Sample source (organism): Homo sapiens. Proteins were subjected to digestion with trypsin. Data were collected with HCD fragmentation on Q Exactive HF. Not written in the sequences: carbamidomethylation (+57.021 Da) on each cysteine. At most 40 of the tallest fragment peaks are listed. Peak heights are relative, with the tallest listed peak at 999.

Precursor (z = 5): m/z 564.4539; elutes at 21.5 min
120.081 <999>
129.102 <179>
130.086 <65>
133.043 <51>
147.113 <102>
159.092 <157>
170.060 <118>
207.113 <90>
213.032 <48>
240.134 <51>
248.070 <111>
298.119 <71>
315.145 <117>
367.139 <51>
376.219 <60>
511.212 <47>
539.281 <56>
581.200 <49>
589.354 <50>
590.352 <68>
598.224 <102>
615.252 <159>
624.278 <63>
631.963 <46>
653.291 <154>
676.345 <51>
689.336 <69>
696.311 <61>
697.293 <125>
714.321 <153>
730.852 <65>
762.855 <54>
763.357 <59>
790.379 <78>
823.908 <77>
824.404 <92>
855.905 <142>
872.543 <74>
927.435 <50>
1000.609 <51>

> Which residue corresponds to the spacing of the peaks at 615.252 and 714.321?
Observed 99.069, residue mass 99.068, matched to valine (V).

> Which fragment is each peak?
147.113: y1 | 376.219: y3 | 539.281: y4 | 676.345: y5 | 790.379: y6 | 927.435: y7 | 689.336: y11²⁺ | 762.855: y12²⁺ | 855.905: y14²⁺ | 624.278: y15³⁺ | 653.291: y16³⁺ | 315.145: b2 | 615.252: b5 | 714.321: b6 | 129.102: y1-H2O | 130.086: y1-NH3 | 730.852: y12-CH4SO²⁺ | 823.908: y14-CH4SO²⁺ | 298.119: b2-NH3 | 598.224: b5-NH3 | 696.311: b6-H2O | 697.293: b6-NH3 | 248.070: internal SC | 120.081: F immonium | 133.043: C(cam) immonium | 159.092: W immonium | 763.357: y12²⁺+i | 824.404: y14-CH4SO²⁺+i

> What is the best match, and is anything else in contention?
WQEGNVFSCSVM[Oxidation]HEALHNHYTQK (confidence 0.99)

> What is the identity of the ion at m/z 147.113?
The identity of the m/z 147.113 peak is y1: the last residue (K), charge 1+.

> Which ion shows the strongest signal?
m/z 120.081: F immonium, the immonium ion of phenylalanine.

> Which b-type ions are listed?
b2, b5 and b6.